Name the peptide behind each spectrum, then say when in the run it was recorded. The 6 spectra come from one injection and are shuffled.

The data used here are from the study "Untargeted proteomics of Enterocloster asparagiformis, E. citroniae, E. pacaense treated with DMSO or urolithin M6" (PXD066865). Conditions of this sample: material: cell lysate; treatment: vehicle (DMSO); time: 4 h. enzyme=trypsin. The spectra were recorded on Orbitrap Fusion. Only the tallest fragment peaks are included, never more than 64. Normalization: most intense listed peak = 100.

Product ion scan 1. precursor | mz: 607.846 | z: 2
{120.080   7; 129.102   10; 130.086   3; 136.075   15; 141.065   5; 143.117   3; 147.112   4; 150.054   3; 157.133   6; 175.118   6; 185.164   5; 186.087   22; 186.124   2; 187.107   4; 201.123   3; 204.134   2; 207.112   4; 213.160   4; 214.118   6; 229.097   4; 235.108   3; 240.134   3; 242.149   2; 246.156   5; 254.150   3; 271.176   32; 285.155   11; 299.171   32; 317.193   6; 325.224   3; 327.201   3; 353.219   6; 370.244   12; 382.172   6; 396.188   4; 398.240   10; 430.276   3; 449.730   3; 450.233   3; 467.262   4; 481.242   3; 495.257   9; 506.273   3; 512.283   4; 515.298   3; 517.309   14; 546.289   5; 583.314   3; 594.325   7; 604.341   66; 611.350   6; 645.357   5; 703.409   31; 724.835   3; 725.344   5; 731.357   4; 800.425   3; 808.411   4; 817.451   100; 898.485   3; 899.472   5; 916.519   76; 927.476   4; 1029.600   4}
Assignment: GGAIVNVSSLAAR
Conf.: 99%
Interpreted peaks:
ion	m/z
y(8)	817.451
y(9)	916.519
y(6)	604.341
b(4)	299.171
a(4)	271.176
y(7)	703.409
b(3)	186.087
y(5)	517.309
a(5)	370.244
b(5)	398.240
b(6)-NH3	495.257
b(7)-NH3	594.325
y(3)	317.193
y(1)	175.118
internal-VN	214.118
b(7)	611.350
y(2)	246.156
internal-IV-CO	185.164
internal-VS	187.107
b(6)	512.283
y(10)	1029.600
internal-IV	213.160
internal-IVN	327.201
y(8)-NH3	800.425
internal-SL	201.123
y(4)	430.276
internal-GAI	242.149
internal-VN-CO	186.124
tR = 84.6 min

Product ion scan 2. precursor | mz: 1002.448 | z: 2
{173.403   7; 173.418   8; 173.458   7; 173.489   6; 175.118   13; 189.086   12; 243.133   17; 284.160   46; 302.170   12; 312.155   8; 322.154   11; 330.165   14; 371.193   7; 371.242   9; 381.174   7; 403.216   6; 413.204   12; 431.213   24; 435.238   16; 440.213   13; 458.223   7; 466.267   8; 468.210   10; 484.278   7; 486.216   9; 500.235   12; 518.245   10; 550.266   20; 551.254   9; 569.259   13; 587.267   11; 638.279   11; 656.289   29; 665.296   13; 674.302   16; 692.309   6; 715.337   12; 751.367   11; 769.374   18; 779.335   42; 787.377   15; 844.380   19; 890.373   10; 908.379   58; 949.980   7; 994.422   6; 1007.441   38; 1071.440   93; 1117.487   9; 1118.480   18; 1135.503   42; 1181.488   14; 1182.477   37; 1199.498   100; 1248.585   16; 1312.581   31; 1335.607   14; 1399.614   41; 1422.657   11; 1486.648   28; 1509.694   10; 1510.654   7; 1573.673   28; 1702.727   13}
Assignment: TSIESSSIQYENDDLM(+15.99)R
Conf.: 99%
Interpreted peaks:
ion	m/z
y(9)	1199.498
y(8)	1071.440
y(7)	908.379
b(3)-H2O	284.160
y(9)-CH4SO	1135.503
y(6)	779.335
y(11)	1399.614
y(8)-CH4SO	1007.441
y(9)-NH3	1182.477
y(10)	1312.581
y(13)	1573.673
y(12)	1486.648
b(4)	431.213
y(4)	550.266
y(7)-CH4SO	844.380
internal-IE	243.133
y(10)-CH4SO	1248.585
b(7)-H2O	674.302
y(3)	435.238
b(8)-H2O	787.377
y(9)-H2O	1181.488
internal-SIE	330.165
y(1)	175.118
y(5)	665.296
y(14)	1702.727
b(4)-H2O	413.204
b(5)-H2O	500.235
b(3)	302.170
b(2)	189.086
y(6)-CH4SO	715.337
y(12)-CH4SO	1422.657
b(6)-H2O	587.267
y(2)	322.154
y(7)-H2O	890.373
b(5)	518.245
y(3)-CH4SO	371.242
internal-SIE-H2O	312.155
a(4)	403.216
b(7)	692.309
tR = 79.8 min

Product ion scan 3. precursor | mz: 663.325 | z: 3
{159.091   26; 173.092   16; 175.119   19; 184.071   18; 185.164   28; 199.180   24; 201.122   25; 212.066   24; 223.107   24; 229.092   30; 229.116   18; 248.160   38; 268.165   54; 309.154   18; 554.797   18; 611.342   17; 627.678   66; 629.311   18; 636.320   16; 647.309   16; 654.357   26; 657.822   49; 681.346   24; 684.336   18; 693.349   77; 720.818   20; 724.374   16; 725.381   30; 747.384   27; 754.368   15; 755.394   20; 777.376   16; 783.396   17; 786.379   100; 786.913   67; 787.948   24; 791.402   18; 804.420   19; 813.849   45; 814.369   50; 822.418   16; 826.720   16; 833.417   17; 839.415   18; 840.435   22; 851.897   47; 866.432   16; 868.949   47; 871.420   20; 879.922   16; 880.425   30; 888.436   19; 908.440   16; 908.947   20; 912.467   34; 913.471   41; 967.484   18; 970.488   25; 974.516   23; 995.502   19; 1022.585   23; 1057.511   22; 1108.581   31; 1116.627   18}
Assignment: ATLMWAGSLSHNDLTSAGR
Conf.: 99%
Interpreted peaks:
ion	m/z
y(15)++	786.379
y(14)++	693.349
b(3)-H2O	268.165
y(13)++	657.822
y(16)++	851.897
b(9)-H2O	913.471
immonium W	159.091
y(9)	970.488
y(10)	1057.511
y(17)++ 13C	908.947
y(1)	175.119
y(12)++	629.311
y(14)-H2O++	684.336
y(8)	833.417
y(17)++	908.440
y(15)-H2O++	777.376
b(2)	173.092
tR = 99.1 min

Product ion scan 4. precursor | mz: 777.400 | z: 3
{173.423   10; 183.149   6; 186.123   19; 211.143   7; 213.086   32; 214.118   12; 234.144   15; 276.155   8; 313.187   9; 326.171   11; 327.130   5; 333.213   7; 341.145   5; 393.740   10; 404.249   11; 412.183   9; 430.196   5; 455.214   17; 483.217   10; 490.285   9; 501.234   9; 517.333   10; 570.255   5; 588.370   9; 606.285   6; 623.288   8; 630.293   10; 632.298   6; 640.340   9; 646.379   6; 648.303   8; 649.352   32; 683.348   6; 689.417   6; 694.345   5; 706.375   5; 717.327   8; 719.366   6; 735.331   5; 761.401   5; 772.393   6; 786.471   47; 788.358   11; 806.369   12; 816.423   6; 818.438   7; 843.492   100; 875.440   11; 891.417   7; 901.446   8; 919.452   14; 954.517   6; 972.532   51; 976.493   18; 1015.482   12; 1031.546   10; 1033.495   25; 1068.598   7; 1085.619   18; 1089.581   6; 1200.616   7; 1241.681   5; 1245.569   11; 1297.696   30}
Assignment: AAEGTAFSALNPDLEGPTALAVSK
Conf.: 99%
Interpreted peaks:
ion	m/z
y(9)	843.492
y(10)	972.532
y(8)	786.471
y(13)++	649.352
internal-PD	213.086
y(13)	1297.696
b(11)	1033.495
y(11)	1085.619
internal-PDLE	455.214
y(2)	234.144
b(10)	919.452
b(9)	806.369
b(11)-H2O	1015.482
b(9)-H2O	788.358
internal-PDL	326.171
b(13)	1245.569
y(4)	404.249
y(8)++	393.740
y(5)	517.333
b(6)-H2O	483.217
b(7)-H2O	630.293
b(5)-H2O	412.183
y(6)	588.370
b(6)	501.234
b(7)	648.303
b(10)-H2O	901.446
y(11)-NH3	1068.598
y(3)	333.213
y(7)	689.417
y(10)-H2O	954.517
b(5)	430.196
y(14)++	706.375
b(8)	735.331
internal-NPD	327.130
tR = 119.0 min

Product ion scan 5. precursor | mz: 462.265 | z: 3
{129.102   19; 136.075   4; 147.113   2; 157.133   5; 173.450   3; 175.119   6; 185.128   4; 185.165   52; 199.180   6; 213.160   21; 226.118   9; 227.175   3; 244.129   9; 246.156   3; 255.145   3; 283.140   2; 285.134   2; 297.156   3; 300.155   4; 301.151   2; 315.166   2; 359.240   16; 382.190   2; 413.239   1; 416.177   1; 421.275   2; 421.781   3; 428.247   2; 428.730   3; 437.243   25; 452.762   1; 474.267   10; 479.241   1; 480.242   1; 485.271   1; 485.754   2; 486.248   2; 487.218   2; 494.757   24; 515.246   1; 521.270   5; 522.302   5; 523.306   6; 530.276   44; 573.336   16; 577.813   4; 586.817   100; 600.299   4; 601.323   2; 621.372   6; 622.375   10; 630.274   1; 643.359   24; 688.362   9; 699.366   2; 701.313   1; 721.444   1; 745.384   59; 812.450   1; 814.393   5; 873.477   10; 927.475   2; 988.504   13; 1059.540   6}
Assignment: VLLADKGDVDIAR
Conf.: 99%
Interpreted peaks:
ion	m/z
y(11)++	586.817
y(7)	745.384
a(2)	185.165
y(10)++	530.276
y(8)++	437.243
y(12)++	643.359
y(9)++	494.757
b(2)	213.160
y(3)	359.240
y(5)	573.336
y(9)	988.504
y(8)	873.477
y(4)	474.267
y(6)	688.362
internal-DK	244.129
y(1)	175.119
internal-LL-CO	199.180
y(10)	1059.540
internal-LA-CO	157.133
y(10)-H2O++	521.270
internal-LA	185.128
internal-LAD	300.155
y(11)-H2O++	577.813
y(2)	246.156
internal-LL	227.175
y(8)-NH3++	428.730
y(9)-H2O++	485.754
internal-DKG	301.151
y(9)-NH3++	486.248
internal-ADK	315.166
internal-LADK	428.247
internal-DKGD	416.177
b(8)	812.450
internal-LLAD	413.239
tR = 71.4 min

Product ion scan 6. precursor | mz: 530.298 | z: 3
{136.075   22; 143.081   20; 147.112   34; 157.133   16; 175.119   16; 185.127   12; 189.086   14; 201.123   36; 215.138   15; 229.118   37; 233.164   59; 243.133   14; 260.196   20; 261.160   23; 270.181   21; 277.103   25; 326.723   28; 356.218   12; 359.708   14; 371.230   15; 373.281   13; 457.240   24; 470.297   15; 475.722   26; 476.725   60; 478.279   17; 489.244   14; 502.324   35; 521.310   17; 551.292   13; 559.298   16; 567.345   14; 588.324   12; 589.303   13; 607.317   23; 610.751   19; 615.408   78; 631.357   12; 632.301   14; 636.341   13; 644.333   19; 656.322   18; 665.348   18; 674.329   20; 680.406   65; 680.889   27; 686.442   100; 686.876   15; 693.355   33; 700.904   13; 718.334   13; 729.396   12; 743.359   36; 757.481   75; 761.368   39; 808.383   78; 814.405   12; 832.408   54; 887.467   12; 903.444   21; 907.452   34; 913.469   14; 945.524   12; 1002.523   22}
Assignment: STLKEDSAAALELLK
Conf.: 99%
Interpreted peaks:
ion	m/z
y(6)	686.442
y(5)	615.408
y(7)	757.481
b(8)	832.408
b(7)	761.368
b(7)-H2O	743.359
y(4)	502.324
y(1)	147.112
b(9)	903.444
b(6)	674.329
y(2)	260.196
b(13)++	665.348
b(6)-H2O	656.322
b(5)	559.298
internal-LKE	371.230
b(2)	189.086
y(3)	373.281
y(13)++	700.904
internal-LEL	356.218
b(8)-H2O	814.405
tR = 103.4 min